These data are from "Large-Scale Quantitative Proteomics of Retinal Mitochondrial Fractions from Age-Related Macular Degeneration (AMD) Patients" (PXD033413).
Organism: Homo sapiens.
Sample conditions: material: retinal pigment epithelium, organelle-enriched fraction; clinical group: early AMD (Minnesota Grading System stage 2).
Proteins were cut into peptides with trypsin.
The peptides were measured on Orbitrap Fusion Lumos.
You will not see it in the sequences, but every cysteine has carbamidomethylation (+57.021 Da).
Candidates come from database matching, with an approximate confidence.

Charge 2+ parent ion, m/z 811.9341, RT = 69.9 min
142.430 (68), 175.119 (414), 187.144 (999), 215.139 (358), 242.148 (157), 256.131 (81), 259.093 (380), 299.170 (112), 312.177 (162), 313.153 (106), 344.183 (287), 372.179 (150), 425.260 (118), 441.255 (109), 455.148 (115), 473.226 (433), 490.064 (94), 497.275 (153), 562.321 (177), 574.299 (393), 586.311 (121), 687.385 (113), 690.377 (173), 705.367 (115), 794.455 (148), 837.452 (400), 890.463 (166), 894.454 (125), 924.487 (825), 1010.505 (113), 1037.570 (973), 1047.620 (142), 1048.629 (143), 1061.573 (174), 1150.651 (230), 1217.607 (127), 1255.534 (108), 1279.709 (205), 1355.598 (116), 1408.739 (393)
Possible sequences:
#1 TIEEIISFQHLHR [0.99]
Modifications: none | Elemental formula: C73H115N21O21 | Error: -2.5 ppm | Bond coverage: 11 of 12 | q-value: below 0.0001 | Organism: Homo sapiens | Measured neutral mass: 1621.854 Da
Matched peaks: y(1) 175.119, a(2) 187.144, b(2) 215.139, int EE 259.093, y(2) 312.177, b(3) 344.183, int IEE 372.179, y(3) 425.260, b(4) 473.226, y(4) 562.321, b(5) 586.311, y(5) 690.377, y(6) 837.452, y(7) 924.487, y(8) 1037.570, y(9) 1150.651, y(10) 1279.709, y(11) 1408.739